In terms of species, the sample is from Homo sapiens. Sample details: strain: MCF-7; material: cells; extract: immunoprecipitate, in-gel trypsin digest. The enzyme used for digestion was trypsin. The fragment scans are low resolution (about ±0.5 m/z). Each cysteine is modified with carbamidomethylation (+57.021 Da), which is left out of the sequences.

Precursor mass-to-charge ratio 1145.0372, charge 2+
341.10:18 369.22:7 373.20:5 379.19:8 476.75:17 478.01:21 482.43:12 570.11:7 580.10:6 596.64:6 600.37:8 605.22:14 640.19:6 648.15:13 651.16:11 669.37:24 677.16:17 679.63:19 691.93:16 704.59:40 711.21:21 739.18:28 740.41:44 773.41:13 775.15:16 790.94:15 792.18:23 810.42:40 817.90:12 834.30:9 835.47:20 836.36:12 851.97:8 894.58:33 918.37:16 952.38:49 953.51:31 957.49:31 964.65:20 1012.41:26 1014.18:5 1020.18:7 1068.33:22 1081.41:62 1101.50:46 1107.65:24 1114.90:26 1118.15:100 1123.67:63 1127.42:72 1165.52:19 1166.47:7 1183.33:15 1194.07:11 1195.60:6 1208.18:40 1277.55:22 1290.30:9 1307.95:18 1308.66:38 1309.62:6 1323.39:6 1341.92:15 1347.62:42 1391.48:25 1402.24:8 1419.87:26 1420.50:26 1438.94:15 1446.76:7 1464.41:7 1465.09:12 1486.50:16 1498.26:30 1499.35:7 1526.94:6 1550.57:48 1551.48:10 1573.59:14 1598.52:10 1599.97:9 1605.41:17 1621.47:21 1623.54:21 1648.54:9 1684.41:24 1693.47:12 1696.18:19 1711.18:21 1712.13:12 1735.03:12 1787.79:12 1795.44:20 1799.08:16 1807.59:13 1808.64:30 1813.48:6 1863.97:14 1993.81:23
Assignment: (+26)-NNNIDAAIENIENM(ox)LTSENK, probability 75%; or something else, probability 25%
Observed mass: 2288.060 Da
Fragment ions:
a3	341.10
b3	369.22
y3-NH3	373.20
b5-NH3	580.10
a6	640.19
b6-NH3	651.16
a7	711.21
b7	739.18
b8-H2O	834.30
b8-NH3	835.47
b8-NH3 13C	836.36
y8	952.38
y8 13C	953.51
y9	1081.41
y11	1308.66
y12-NH3	1420.50
y13	1550.57
y13 13C	1551.48
b14	1598.52
y14	1621.47
y16	1807.59